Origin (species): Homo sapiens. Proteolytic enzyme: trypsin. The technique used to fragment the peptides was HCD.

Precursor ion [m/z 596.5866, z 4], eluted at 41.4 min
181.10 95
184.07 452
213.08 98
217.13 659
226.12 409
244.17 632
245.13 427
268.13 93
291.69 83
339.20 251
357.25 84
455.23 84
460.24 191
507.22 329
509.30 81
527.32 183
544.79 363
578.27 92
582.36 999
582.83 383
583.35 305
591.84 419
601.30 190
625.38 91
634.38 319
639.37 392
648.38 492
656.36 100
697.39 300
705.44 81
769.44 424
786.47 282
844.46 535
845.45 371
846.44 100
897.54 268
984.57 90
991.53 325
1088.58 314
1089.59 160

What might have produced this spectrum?
GRVM(ox)PVLKSPTIPFFDPQIPK 0.99

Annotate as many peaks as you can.
244.17 [y2], 357.25 [y3], 582.36 [y5], 291.69 [y5^2], 697.39 [y6], 844.46 [y7], 991.53 [y8], 1088.58 [y9], 544.79 [y9^2], 460.24 [b4], 656.36 [b6], 769.44 [b7], 897.54 [b8], 984.57 [b9], 591.84 [b11^2], 648.38 [b12^2], 705.44 [b7-CH4SO], 582.83 [b11-H2O^2], 639.37 [b12-H2O^2], 217.13 [internal PF-CO], 226.12 [internal PQ], 245.13 [internal PF], 339.20 [internal PQI], 507.22 [internal PFFD]

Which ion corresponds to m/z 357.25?
Peak at m/z 357.25, assigned y3: the last 3 residues (IPK), charge 1+.

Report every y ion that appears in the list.
y2, y3, y5, y6, y7, y8 and y9.

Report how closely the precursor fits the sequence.
The error is +1.6 ppm, given a calculated m/z of 596.5856.

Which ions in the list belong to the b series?
b4, b6, b7, b8, b9, b11 and b12.